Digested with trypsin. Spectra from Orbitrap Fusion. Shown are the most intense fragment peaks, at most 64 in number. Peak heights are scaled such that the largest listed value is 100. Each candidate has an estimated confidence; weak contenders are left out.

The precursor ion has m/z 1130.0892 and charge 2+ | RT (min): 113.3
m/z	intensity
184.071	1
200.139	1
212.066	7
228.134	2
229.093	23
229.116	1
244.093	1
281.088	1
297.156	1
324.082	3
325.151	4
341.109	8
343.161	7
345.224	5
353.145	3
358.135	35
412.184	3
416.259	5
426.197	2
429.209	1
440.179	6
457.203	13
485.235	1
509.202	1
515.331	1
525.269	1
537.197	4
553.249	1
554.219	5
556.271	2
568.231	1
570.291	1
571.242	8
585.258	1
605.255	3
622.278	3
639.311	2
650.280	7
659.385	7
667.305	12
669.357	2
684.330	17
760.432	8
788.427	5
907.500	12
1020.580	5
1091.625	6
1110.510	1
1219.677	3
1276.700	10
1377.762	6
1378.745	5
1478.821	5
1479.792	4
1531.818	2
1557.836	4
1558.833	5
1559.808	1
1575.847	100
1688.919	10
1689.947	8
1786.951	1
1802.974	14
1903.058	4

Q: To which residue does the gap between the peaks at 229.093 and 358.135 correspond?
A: The gap is 129.042, which matches glutamate (E), residue mass 129.043.

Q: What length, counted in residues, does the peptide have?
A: The peptide has 22 residues.

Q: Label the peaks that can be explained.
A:
  345.22 y_3
  416.26 y_4
  515.33 y_5
  659.39 y_7
  760.43 y_8
  907.50 y_9
  1020.58 y_10
  1091.63 y_11
  1219.68 y_12
  1276.70 y_13
  1377.76 y_14
  1575.85 y_16
  788.43 y_16^2
  1688.92 y_17
  1802.97 y_18
  229.09 b_2
  358.14 b_3
  457.20 b_4
  571.24 b_5
  684.33 b_6
  1557.84 y_16-H2O
  1558.83 y_16-NH3
  212.07 b_2-NH3
  341.11 b_3-NH3
  440.18 b_4-NH3
  554.22 b_5-NH3
  667.31 b_6-NH3
  429.21 a_4
  200.14 int. NL-CO
  228.13 int. NL
  244.09 int. NE
  325.15 int. NEV-H2O
  343.16 int. NEV
  485.24 int. PTTGQ
  556.27 int. PTTGQA

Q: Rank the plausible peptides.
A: NNEVNLPTTGQALFTGSVAGLR (near certain, 99%)